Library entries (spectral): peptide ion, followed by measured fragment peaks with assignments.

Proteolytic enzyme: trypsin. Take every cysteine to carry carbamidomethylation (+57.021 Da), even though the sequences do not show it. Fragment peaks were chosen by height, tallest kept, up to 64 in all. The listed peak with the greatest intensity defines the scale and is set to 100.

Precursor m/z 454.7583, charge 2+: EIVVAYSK
84.0861 20%
86.1002 65%
129.1061 33%
136.0783 55% Y immonium
170.1190 23%
171.1120 16% int(VA)
171.1552 23%
197.1267 37%
197.1384 23%
199.1496 53%
207.1161 23%
215.1402 80% a2
216.1375 29% y2-18
225.1307 17%
234.1430 100% y2
235.1156 23%
270.1751 23%
296.2055 11%
322.1469 13%
334.1807 13%
379.1959 11% y3-18
397.1902 13%
397.2137 40% y3
397.2381 13%
405.2485 16%
423.2588 10% b4-18
468.2262 26%
468.2488 43% y4
502.2758 7%
549.2996 7% y5-18
567.2874 36%
567.3342 33%
666.3782 53% y6
750.4487 7%
Conf.: probable

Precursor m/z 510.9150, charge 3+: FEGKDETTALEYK
84.0503 7%
84.0860 18%
86.1021 11%
102.0587 7%
110.0750 4%
120.0847 100%
129.1056 32%
130.0882 11% y1-17
136.0810 17%
147.1152 11% y1
147.1248 5%
185.0918 4%
185.1246 5%
185.1403 5%
186.0953 11%
186.1221 9%
243.1400 9%
245.0801 5%
249.1178 12%
249.1299 17%
256.1254 6%
265.1284 7%
266.1158 7%
272.1325 5%
277.1203 9% b2
292.1742 9%
297.1531 4%
301.1483 7%
303.2039 4%
310.1726 20% y2
310.1865 17%
314.1754 8%
345.1860 6%
367.1591 4%
394.1661 5%
401.1828 4%
403.1805 5% int(ETTA)
412.1668 6%
412.1914 7%
421.2080 15% y3-18
421.2321 5%
429.1786 5%
430.1900 7%
432.2204 4%
439.2242 9% y3
456.2041 4%
473.2940 4%
500.1967 4%
513.2363 5%
523.2003 5%
552.2861 6%
552.3018 9% y4
559.2432 8% b5-18
623.3123 6%
623.3484 11% y5
706.2954 7% b6
724.3587 9%
724.3904 5% y6
776.3976 5%
789.3325 6% b7-18
825.4376 5% y7
1051.5363 4%
1069.4700 6%
1069.4973 9% y9
Conf.: confident

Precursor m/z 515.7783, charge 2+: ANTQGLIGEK
84.0471 11%
84.0846 13%
86.1009 24%
119.0856 6%
129.1020 9% y1-18
129.1108 12%
130.0901 14%
141.0677 24%
147.1133 25% y1
152.0390 6%
158.0963 7% a2
169.0634 23% b2-17
171.1175 8%
181.0656 6%
186.0893 42% b2
199.1852 6%
216.0990 10% int(NT)
224.1045 6%
230.1158 11% int(TQ)
240.1405 7%
243.1145 6%
252.0939 9%
254.1524 6%
258.1471 25% y2-18
269.1222 16% b3-18
270.1091 14% b3-17
276.1595 15% y2
281.1650 9%
282.1451 7%
284.1993 5% int(GLI)
287.1374 39% b3
298.1367 6%
299.1690 17%
299.1877 7%
300.1525 6%
315.1630 7% y3-18
333.1775 100% y3
355.1945 7%
357.1767 7%
367.2347 7%
372.2209 9%
380.1582 8%
382.2064 6%
400.2163 8%
442.2672 6%
446.2408 12%
446.2648 58% y4
452.2477 8%
495.2844 6%
505.2307 6%
559.3481 11% y5
616.3246 7%
616.3585 92% y6
616.3958 11%
726.4152 6% y7-18
726.4286 7%
727.3721 12%
727.4056 20% y7-17
744.3990 7%
744.4247 10% y7
845.4564 21%
845.4856 13% y8
855.4524 6%
941.5172 7% y9-18
Conf.: confident